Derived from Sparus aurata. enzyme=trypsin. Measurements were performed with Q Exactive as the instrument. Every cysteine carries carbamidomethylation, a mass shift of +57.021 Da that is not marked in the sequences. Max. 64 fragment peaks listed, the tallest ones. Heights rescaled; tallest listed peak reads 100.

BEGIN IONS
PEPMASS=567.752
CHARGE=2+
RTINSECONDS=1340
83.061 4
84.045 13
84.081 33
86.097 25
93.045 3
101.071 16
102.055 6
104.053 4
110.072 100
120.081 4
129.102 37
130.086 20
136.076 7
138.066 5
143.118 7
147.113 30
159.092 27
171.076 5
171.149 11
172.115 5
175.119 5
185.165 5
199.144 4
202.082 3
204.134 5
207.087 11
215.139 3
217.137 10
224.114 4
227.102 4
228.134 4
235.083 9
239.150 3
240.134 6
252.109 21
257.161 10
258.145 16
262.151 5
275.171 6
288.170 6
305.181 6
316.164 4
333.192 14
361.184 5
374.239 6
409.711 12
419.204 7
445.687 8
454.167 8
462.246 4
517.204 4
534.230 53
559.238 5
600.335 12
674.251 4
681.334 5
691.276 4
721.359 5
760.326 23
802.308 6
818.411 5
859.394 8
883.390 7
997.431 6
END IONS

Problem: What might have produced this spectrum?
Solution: HNSDYGQWK
Posterior probability: 99%
Competing matches: none found

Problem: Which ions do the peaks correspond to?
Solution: {"imm. Q-NH3": 84.05, "imm. K-NH3": 84.08, "imm. Q": 101.07, "imm. H": 110.07, "y1-H2O": 129.10, "y1-NH3": 130.09, "imm. Y": 136.08, "y1": 147.11, "imm. W": 159.09, "a2": 224.11, "b2-NH3": 235.08, "b2": 252.11, "y2-NH3": 316.16, "y2": 333.19, "b4": 454.17, "prec-NH3²⁺": 559.24, "b6": 674.25, "y5": 681.33, "b7": 802.31, "y7": 883.39, "y8": 997.43}